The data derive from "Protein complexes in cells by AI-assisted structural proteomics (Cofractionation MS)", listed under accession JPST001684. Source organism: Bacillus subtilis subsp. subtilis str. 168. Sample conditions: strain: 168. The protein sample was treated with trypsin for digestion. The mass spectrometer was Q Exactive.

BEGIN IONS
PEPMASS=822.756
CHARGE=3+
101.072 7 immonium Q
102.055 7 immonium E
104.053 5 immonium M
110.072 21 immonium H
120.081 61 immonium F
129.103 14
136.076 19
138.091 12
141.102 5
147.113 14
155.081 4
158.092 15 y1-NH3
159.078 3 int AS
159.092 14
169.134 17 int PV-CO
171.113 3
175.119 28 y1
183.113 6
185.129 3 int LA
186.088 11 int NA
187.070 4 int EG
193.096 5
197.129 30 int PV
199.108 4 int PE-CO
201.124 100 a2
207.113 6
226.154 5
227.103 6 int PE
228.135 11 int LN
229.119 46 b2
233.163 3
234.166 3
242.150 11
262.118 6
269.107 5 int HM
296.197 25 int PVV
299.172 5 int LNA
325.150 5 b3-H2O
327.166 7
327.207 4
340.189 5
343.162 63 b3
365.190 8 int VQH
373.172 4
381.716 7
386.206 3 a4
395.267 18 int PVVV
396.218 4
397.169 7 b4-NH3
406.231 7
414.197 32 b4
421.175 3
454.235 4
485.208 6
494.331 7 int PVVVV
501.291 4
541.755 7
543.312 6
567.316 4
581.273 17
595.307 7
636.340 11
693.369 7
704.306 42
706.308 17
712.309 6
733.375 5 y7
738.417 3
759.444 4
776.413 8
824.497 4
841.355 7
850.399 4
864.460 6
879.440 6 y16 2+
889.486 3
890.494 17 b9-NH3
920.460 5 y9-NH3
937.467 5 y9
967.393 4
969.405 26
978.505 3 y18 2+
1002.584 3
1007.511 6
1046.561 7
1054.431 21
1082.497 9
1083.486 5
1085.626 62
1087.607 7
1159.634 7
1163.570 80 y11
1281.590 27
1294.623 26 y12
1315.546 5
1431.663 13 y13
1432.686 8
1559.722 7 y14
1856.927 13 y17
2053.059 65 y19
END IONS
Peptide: DLNAPVVVVQHMPEGFTASLADR, probability 0.99
Calculated monoisotopic mass: 2465.2373 Da
Share of listed intensity explained: 60%
From protein: Protein-glutamate methylesterase/protein-glutamine glutaminase (cheB, Q05522)
Position in protein: 190-212
Organism: Bacillus subtilis
Measured neutral mass: 2465.246 Da
Order taken from the database: D1-L2, P13-E14, G15-F16, T17-D22